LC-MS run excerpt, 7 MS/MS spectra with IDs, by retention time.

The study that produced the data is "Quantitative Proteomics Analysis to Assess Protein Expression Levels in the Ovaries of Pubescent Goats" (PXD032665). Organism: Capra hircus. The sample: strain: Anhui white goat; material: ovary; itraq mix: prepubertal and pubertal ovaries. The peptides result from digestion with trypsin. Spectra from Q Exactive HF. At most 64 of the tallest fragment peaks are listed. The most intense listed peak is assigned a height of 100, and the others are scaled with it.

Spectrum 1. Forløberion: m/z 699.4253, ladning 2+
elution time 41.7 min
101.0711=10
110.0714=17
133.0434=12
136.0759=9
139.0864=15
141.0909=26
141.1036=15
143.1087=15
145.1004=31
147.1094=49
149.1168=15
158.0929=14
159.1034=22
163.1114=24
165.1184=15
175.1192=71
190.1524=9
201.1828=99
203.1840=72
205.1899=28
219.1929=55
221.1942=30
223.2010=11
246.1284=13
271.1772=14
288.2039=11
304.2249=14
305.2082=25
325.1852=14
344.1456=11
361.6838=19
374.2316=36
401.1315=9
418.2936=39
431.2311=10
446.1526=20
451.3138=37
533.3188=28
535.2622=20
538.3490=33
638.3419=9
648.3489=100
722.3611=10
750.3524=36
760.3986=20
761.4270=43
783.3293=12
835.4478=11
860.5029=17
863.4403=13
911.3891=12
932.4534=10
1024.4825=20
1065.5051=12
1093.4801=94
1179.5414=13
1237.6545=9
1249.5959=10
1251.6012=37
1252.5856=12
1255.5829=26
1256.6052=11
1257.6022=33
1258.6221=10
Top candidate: (+304.21)-LDDLVSK(+304.21)
P(correct): 0.98
Also possible: nothing close
Explained intensity: 20%
Bond coverage: 6 of 6
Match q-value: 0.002
Neutral mass: 1396.836 Da
Order taken from the database: none
Annotation:
101.0711=10 (?)
110.0714=17 (?)
133.0434=12 (?)
136.0759=9 (?)
139.0864=15 (?)
141.0909=26 (?)
141.1036=15 (?)
143.1087=15 (?)
145.1004=31 (?)
147.1094=49 (?)
149.1168=15 (?)
158.0929=14 (?)
159.1034=22 (?)
163.1114=24 (?)
165.1184=15 (?)
175.1192=71 (?)
190.1524=9 (?)
201.1828=99 (?)
203.1840=72 (?)
205.1899=28 (?)
219.1929=55 (?)
221.1942=30 (?)
223.2010=11 (?)
246.1284=13 (?)
271.1772=14 (?)
288.2039=11 (?)
304.2249=14 (?)
305.2082=25 (whole tag)
325.1852=14 (?)
344.1456=11 (?)
361.6838=19 (?)
374.2316=36 (?)
401.1315=9 (?)
418.2936=39 (b(1))
431.2311=10 (?)
446.1526=20 (?)
451.3138=37 (y(1))
533.3188=28 (b(2))
535.2622=20 (?)
538.3490=33 (y(2))
638.3419=9 (?)
648.3489=100 (b(3))
722.3611=10 (?)
750.3524=36 (?)
760.3986=20 (?)
761.4270=43 (b(4))
783.3293=12 (?)
835.4478=11 (?)
860.5029=17 (b(5))
863.4403=13 (?)
911.3891=12 (?)
932.4534=10 (?)
1024.4825=20 (?)
1065.5051=12 (?)
1093.4801=94 (?)
1179.5414=13 (?)
1237.6545=9 (?)
1249.5959=10 (?)
1251.6012=37 (?)
1252.5856=12 (?)
1255.5829=26 (?)
1256.6052=11 (?)
1257.6022=33 (?)
1258.6221=10 (?)

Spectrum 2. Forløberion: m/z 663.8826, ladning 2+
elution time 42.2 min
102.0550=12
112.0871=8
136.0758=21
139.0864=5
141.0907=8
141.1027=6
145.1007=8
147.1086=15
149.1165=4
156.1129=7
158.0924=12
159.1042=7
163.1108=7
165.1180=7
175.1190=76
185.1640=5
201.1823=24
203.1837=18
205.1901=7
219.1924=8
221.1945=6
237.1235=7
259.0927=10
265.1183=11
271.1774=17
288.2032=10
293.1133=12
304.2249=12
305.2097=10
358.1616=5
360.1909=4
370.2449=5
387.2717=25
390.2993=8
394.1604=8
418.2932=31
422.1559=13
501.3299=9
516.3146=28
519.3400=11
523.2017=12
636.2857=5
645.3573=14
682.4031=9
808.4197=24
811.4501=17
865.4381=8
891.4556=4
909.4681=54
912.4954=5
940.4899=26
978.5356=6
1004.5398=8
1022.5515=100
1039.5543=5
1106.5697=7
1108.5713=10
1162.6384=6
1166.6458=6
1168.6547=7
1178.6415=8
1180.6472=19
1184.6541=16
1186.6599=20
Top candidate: (+304.21)-LTYEEVLR
P(correct): 0.99
Also possible: nothing close
Explained intensity: 58%
Bond coverage: 7 of 7
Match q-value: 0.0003
Neutral mass: 1325.751 Da
Order taken from the database: none
Annotation:
102.0550=12 (imm E)
112.0871=8 (imm R-NH3)
136.0758=21 (imm Y)
139.0864=5 (?)
141.0907=8 (?)
141.1027=6 (?)
145.1007=8 (?)
147.1086=15 (?)
149.1165=4 (?)
156.1129=7 (?)
158.0924=12 (y(1)-NH3)
159.1042=7 (?)
163.1108=7 (?)
165.1180=7 (?)
175.1190=76 (y(1))
185.1640=5 (?)
201.1823=24 (?)
203.1837=18 (?)
205.1901=7 (?)
219.1924=8 (?)
221.1945=6 (?)
237.1235=7 (internal TY-CO)
259.0927=10 (internal EE)
265.1183=11 (internal TY)
271.1774=17 (y(2)-NH3)
288.2032=10 (y(2))
293.1133=12 (internal YE)
304.2249=12 (?)
305.2097=10 (whole tag)
358.1616=5 (internal EEV)
360.1909=4 (?)
370.2449=5 (y(3)-NH3)
387.2717=25 (y(3))
390.2993=8 (a(1))
394.1604=8 (internal TYE)
418.2932=31 (b(1))
422.1559=13 (internal YEE)
501.3299=9 (b(2)-H2O)
516.3146=28 (y(4))
519.3400=11 (b(2))
523.2017=12 (internal TYEE)
636.2857=5 (?)
645.3573=14 (y(5))
682.4031=9 (b(3))
808.4197=24 (y(6))
811.4501=17 (b(4))
865.4381=8 (?)
891.4556=4 (y(7)-H2O)
909.4681=54 (y(7))
912.4954=5 (a(5))
940.4899=26 (b(5))
978.5356=6 (?)
1004.5398=8 (?)
1022.5515=100 (?)
1039.5543=5 (b(6))
1106.5697=7 (?)
1108.5713=10 (?)
1162.6384=6 (?)
1166.6458=6 (?)
1168.6547=7 (?)
1178.6415=8 (?)
1180.6472=19 (?)
1184.6541=16 (?)
1186.6599=20 (?)

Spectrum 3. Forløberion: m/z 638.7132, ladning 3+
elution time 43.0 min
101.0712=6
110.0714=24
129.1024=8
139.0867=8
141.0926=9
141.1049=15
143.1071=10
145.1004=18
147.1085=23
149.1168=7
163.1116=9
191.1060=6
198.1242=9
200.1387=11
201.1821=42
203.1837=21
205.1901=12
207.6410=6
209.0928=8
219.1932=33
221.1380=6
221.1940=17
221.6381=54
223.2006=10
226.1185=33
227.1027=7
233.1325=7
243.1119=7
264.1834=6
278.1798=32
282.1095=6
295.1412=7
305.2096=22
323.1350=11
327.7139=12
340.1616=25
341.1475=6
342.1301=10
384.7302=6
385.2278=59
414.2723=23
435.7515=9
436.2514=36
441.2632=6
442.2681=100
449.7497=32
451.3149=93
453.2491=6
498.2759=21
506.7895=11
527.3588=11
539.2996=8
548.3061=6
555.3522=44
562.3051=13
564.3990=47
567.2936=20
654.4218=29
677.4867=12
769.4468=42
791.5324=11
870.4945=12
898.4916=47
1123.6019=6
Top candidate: (+304.21)-HLVDEPQNLIK(+304.21)
P(correct): 0.99
Also possible: nothing close
Explained intensity: 66%
Bond coverage: 10 of 10
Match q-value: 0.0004
Neutral mass: 1913.118 Da
Order taken from the database: none
Annotation:
101.0712=6 (imm Q)
110.0714=24 (imm H)
129.1024=8 (?)
139.0867=8 (?)
141.0926=9 (?)
141.1049=15 (?)
143.1071=10 (?)
145.1004=18 (?)
147.1085=23 (?)
149.1168=7 (?)
163.1116=9 (?)
191.1060=6 (?)
198.1242=9 (internal PQ-CO)
200.1387=11 (?)
201.1821=42 (?)
203.1837=21 (?)
205.1901=12 (?)
207.6410=6 (?)
209.0928=8 (internal EP-H2O)
219.1932=33 (?)
221.1380=6 (?)
221.1940=17 (?)
221.6381=54 (b(1)++)
223.2006=10 (?)
226.1185=33 (internal PQ)
227.1027=7 (internal EP)
233.1325=7 (?)
243.1119=7 (?)
264.1834=6 (?)
278.1798=32 (b(2)++)
282.1095=6 (?)
295.1412=7 (?)
305.2096=22 (whole tag)
323.1350=11 (?)
327.7139=12 (b(3)++)
340.1616=25 (internal PQN)
341.1475=6 (?)
342.1301=10 (internal DEP)
384.7302=6 (?)
385.2278=59 (b(4)++)
414.2723=23 (a(1))
435.7515=9 (?)
436.2514=36 (?)
441.2632=6 (?)
442.2681=100 (b(1))
449.7497=32 (b(5)++)
451.3149=93 (y(1))
453.2491=6 (?)
498.2759=21 (b(6)++)
506.7895=11 (?)
527.3588=11 (a(2))
539.2996=8 (?)
548.3061=6 (?)
555.3522=44 (b(2))
562.3051=13 (b(7)++)
564.3990=47 (y(2))
567.2936=20 (?)
654.4218=29 (b(3))
677.4867=12 (y(3))
769.4468=42 (b(4))
791.5324=11 (y(4))
870.4945=12 (a(5))
898.4916=47 (b(5))
1123.6019=6 (b(7))

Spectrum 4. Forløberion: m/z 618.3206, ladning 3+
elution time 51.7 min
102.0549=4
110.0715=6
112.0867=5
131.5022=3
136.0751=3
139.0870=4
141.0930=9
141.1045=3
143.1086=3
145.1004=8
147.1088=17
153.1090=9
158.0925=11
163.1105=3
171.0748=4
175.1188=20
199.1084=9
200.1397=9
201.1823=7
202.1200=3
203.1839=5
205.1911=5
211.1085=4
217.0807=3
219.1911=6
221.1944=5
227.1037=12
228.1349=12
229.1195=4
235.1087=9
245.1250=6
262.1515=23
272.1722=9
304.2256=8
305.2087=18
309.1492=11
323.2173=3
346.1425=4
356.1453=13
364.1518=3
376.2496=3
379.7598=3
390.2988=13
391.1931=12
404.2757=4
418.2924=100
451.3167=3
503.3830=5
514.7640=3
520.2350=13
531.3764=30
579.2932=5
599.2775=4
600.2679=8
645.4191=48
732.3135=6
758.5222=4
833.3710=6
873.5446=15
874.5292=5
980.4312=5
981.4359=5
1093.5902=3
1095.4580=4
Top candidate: (+304.21)-LINIDFTDPEESR
P(correct): 0.99
Also possible: nothing close
Explained intensity: 70%
Bond coverage: 12 of 12
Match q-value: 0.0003
Neutral mass: 1851.940 Da
Order taken from the database: none
Annotation:
102.0549=4 (imm E)
110.0715=6 (?)
112.0867=5 (imm R-NH3)
131.5022=3 (?)
136.0751=3 (?)
139.0870=4 (?)
141.0930=9 (?)
141.1045=3 (?)
143.1086=3 (?)
145.1004=8 (?)
147.1088=17 (?)
153.1090=9 (?)
158.0925=11 (y(1)-NH3)
163.1105=3 (?)
171.0748=4 (?)
175.1188=20 (y(1))
199.1084=9 (internal PE-CO)
200.1397=9 (internal IN-CO)
201.1823=7 (?)
202.1200=3 (?)
203.1839=5 (?)
205.1911=5 (?)
211.1085=4 (?)
217.0807=3 (internal TD)
219.1911=6 (?)
221.1944=5 (?)
227.1037=12 (internal PE)
228.1349=12 (internal IN)
229.1195=4 (internal ID)
235.1087=9 (?)
245.1250=6 (y(2)-NH3)
262.1515=23 (y(2))
272.1722=9 (?)
304.2256=8 (?)
305.2087=18 (?)
309.1492=11 (y(5)++)
323.2173=3 (?)
346.1425=4 (internal DFT-H2O)
356.1453=13 (internal PEE)
364.1518=3 (internal DFT)
376.2496=3 (?)
379.7598=3 (?)
390.2988=13 (a(1))
391.1931=12 (y(3))
404.2757=4 (?)
418.2924=100 (b(1))
451.3167=3 (?)
503.3830=5 (a(2))
514.7640=3 (?)
520.2350=13 (y(4))
531.3764=30 (b(2))
579.2932=5 (?)
599.2775=4 (y(5)-H2O)
600.2679=8 (y(5)-NH3)
645.4191=48 (b(3))
732.3135=6 (y(6))
758.5222=4 (b(4))
833.3710=6 (y(7))
873.5446=15 (b(5))
874.5292=5 (?)
980.4312=5 (y(8))
981.4359=5 (y(8) isotope)
1093.5902=3 (?)
1095.4580=4 (y(9))

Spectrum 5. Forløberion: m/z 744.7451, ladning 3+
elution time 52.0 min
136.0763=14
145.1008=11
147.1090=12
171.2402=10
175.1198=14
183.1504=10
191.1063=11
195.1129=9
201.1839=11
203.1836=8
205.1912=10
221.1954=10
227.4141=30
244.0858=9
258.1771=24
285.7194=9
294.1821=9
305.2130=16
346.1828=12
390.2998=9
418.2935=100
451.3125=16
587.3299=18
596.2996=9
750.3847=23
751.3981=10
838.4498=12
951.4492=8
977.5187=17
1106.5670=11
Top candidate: (+304.21)-IPPVSTNLENLYLQGNR
P(correct): 0.90
Also possible: nothing close
Explained intensity: 53%
Bond coverage: 7 of 16
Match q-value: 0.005
Neutral mass: 2231.213 Da
Order taken from the database: P2-L8, N10-L11, L13-Q14, G15-N16
Annotation:
136.0763=14 (imm Y)
145.1008=11 (?)
147.1090=12 (?)
171.2402=10 (?)
175.1198=14 (y(1))
183.1504=10 (?)
191.1063=11 (?)
195.1129=9 (internal PP)
201.1839=11 (?)
203.1836=8 (?)
205.1912=10 (?)
221.1954=10 (?)
227.4141=30 (?)
244.0858=9 (?)
258.1771=24 (?)
285.7194=9 (?)
294.1821=9 (internal PPV)
305.2130=16 (whole tag)
346.1828=12 (y(3))
390.2998=9 (a(1))
418.2935=100 (b(1))
451.3125=16 (?)
587.3299=18 (y(5))
596.2996=9 (?)
750.3847=23 (y(6))
751.3981=10 (?)
838.4498=12 (?)
951.4492=8 (?)
977.5187=17 (y(8))
1106.5670=11 (y(9))

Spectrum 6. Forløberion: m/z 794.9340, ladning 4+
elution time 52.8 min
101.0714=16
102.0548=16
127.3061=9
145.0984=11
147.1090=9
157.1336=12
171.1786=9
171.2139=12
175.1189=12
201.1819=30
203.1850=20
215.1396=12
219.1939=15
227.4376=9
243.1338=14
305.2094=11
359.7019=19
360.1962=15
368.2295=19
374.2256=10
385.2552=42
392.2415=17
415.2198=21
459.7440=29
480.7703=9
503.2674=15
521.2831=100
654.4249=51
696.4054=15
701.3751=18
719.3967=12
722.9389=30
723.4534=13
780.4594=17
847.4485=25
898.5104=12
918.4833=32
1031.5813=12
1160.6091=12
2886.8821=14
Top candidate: (+304.21)-SEPTQALELTEDDIK(+304.21)EDGIVPLR
P(correct): 0.99
Also possible: nothing close
Explained intensity: 56%
Bond coverage: 11 of 22
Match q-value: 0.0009
Neutral mass: 3175.707 Da
Order taken from the database: P3-T4, L9-K15, E16-D17, G18-V20, P21-L22
Annotation:
101.0714=16 (imm Q)
102.0548=16 (imm E)
127.3061=9 (?)
145.0984=11 (?)
147.1090=9 (?)
157.1336=12 (?)
171.1786=9 (?)
171.2139=12 (?)
175.1189=12 (y(1))
201.1819=30 (?)
203.1850=20 (?)
215.1396=12 (internal LT)
219.1939=15 (?)
227.4376=9 (?)
243.1338=14 (internal LE)
305.2094=11 (?)
359.7019=19 (?)
360.1962=15 (?)
368.2295=19 (y(3)-NH3)
374.2256=10 (?)
385.2552=42 (y(3))
392.2415=17 (b(1))
415.2198=21 (?)
459.7440=29 (?)
480.7703=9 (?)
503.2674=15 (b(2)-H2O)
521.2831=100 (b(2))
654.4249=51 (y(6))
696.4054=15 (?)
701.3751=18 (b(4)-H2O)
719.3967=12 (b(4))
722.9389=30 (?)
723.4534=13 (?)
780.4594=17 (?)
847.4485=25 (b(5))
898.5104=12 (y(8))
918.4833=32 (b(6))
1031.5813=12 (b(7))
1160.6091=12 (b(8))
2886.8821=14 (?)

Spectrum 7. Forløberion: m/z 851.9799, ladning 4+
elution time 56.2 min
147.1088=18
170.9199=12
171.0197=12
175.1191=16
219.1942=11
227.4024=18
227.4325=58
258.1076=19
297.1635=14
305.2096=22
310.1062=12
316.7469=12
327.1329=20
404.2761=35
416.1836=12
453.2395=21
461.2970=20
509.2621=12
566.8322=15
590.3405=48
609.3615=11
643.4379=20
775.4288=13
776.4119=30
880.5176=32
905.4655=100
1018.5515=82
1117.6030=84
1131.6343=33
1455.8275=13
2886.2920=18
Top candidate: (+304.21)-VGEWELIQESAVPLK(+304.21)PLSGPGYTGIR
P(correct): 0.90
Also possible: nothing close
Explained intensity: 64%
Bond coverage: 10 of 25
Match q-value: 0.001
Protein: Ubiquitin carboxyl-terminal hydrolase (USP5, A0A8C2N9C8)
Taxon: Capra hircus
Neutral mass: 3403.890 Da
Order taken from the database: Q8-V12, P13-K15, P16-I25
Annotation:
147.1088=18 (?)
170.9199=12 (?)
171.0197=12 (?)
175.1191=16 (y(1))
219.1942=11 (?)
227.4024=18 (?)
227.4325=58 (?)
258.1076=19 (internal QE)
297.1635=14 (?)
305.2096=22 (whole tag)
310.1062=12 (?)
316.7469=12 (?)
327.1329=20 (?)
404.2761=35 (b(1))
416.1836=12 (?)
453.2395=21 (?)
461.2970=20 (b(2))
509.2621=12 (?)
566.8322=15 (?)
590.3405=48 (b(3))
609.3615=11 (?)
643.4379=20 (internal PLK(+304.21))
775.4288=13 (?)
776.4119=30 (b(4))
880.5176=32 (y(14)++)
905.4655=100 (b(5))
1018.5515=82 (b(6))
1117.6030=84 (y(11))
1131.6343=33 (b(7))
1455.8275=13 (?)
2886.2920=18 (?)